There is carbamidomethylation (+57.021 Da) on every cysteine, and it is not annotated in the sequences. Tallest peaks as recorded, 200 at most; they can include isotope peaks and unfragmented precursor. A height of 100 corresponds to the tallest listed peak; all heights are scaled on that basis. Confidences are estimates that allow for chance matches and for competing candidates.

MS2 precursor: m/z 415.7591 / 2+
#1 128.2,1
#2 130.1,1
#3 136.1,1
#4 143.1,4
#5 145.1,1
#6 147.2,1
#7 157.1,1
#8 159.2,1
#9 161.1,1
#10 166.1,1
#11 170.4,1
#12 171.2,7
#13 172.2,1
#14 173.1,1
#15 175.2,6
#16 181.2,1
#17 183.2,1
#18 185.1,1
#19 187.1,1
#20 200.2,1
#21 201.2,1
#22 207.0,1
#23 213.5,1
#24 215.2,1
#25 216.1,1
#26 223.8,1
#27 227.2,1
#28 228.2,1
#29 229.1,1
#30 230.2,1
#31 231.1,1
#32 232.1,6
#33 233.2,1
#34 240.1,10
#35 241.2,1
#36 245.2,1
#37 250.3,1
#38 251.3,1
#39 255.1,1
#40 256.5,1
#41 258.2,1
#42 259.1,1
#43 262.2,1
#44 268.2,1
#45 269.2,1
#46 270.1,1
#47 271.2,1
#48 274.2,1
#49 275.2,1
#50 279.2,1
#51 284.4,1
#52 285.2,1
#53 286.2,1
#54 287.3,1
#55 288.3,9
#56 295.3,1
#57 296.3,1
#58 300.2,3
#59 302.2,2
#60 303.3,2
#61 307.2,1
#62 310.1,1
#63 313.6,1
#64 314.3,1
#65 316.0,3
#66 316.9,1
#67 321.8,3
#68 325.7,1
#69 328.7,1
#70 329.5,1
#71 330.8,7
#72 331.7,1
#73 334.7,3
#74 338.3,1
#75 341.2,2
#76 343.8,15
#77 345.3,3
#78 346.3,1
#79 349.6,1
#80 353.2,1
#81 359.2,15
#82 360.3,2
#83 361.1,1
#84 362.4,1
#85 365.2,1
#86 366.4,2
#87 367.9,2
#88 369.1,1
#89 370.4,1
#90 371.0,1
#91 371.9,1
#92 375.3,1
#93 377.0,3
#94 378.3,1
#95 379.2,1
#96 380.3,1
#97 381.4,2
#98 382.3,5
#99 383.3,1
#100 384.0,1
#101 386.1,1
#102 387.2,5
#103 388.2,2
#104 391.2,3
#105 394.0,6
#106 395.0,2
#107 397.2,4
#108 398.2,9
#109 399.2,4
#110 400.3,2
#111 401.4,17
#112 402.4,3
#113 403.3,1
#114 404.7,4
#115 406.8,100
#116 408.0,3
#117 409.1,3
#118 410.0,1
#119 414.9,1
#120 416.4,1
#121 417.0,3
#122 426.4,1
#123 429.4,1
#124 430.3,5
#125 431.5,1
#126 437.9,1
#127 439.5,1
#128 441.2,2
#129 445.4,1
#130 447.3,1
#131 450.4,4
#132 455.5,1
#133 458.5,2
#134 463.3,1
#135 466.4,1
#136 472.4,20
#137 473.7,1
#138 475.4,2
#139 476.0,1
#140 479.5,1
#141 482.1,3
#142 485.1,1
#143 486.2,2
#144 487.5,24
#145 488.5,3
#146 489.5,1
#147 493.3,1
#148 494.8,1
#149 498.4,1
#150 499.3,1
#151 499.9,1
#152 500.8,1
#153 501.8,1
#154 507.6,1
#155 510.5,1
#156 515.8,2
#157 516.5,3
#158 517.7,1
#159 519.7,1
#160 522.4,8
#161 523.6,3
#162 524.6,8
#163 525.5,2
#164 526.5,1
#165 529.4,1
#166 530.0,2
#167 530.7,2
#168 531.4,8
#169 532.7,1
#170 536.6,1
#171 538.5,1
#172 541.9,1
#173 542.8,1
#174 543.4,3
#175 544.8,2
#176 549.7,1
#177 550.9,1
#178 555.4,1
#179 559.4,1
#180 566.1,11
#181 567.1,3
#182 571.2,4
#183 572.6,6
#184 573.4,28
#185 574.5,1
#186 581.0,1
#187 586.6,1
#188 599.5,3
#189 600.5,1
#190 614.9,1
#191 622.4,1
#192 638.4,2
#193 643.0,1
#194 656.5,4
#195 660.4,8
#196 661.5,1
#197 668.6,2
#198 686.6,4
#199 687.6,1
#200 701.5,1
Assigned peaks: 175.2 is y1, 288.3 is y2, 401.4 is y3, 472.4 is y4, 573.4 is y5, 343.8 is y6(2+), 359.2 is b4, 430.3 is b5, 543.4 is b6, 656.5 is b7, 240.1 is b3-H2O, 341.2 is b4-H2O, 406.8 is parent-H2O(2+), 360.3 is b4 iso1, 402.4 is y3 iso1, 431.5 is b5 iso1, 574.5 is y5 iso1
ID: GSLTALLR
Estimated confidence: 99%
PTMs: none
Formula: C36H67N11O11
Error: +1.8 ppm
Cleavages seen: 6 of 7
Measured neutral mass: 829.504 Da
Order taken from the database: G1-S2

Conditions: Source organism: Trypanosoma brucei brucei TREU927. Sample conditions: strain: TREU927; material: affinity-purified mitoribosomal small subunit assembly intermediate. The proteins were cleaved with trypsin. Tandem mass spectra were obtained on LTQ Orbitrap Elite. Fragment m/z values are accurate only to about 0.5.